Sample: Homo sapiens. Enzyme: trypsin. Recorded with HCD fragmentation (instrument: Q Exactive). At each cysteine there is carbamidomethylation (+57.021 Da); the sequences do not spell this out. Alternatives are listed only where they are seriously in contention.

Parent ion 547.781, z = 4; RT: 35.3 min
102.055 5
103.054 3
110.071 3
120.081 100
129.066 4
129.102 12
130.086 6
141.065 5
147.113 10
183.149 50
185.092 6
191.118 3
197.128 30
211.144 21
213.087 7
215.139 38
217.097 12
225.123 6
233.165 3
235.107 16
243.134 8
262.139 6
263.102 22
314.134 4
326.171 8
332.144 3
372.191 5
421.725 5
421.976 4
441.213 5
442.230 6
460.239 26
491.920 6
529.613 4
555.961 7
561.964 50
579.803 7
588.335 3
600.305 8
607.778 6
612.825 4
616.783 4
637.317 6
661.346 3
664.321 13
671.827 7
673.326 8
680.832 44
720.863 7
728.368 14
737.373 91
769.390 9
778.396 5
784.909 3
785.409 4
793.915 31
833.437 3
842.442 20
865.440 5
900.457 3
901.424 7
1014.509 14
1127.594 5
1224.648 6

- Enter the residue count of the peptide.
  Number of residues: 19.

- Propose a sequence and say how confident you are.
  1. ELFDPIISDRHGGYKPTDK, confident

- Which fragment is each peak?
  120.081 imm(F); 737.373 y13^2; 183.149 int PI-CO; 561.964 y15^3; 680.832 y12^2; 215.139 a2; 793.915 y14^2; 460.239 y4; 263.102 int FD; 211.144 int PI; 842.442 y15^2; 235.107 int FD-CO; 728.368 y13-H2O^2; 129.102 y1-H2O; 147.113 y1; 326.171 int DPI; 600.305 y16^3; 243.134 b2; 579.803 y10^2; 213.087 int DP; 671.827 y12-H2O^2; 185.092 int DP-CO; 225.123 b2-H2O; 442.230 y4-H2O; 491.920 y13^3; 637.317 y11^2; 130.086 y1-NH3; 262.139 y2; 372.191 b3-H2O; 102.055 a1; 865.440 y8; 314.134 int PTD; 785.409 y14-NH3^2; 529.613 y14^3; 588.335 y5; 784.909 y14-H2O^2; 110.071 imm(H); 833.437 y15-H2O^2

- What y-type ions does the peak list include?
  y1, y2, y4, y5, y8, y10, y11, y12, y13, y14, y15 and y16.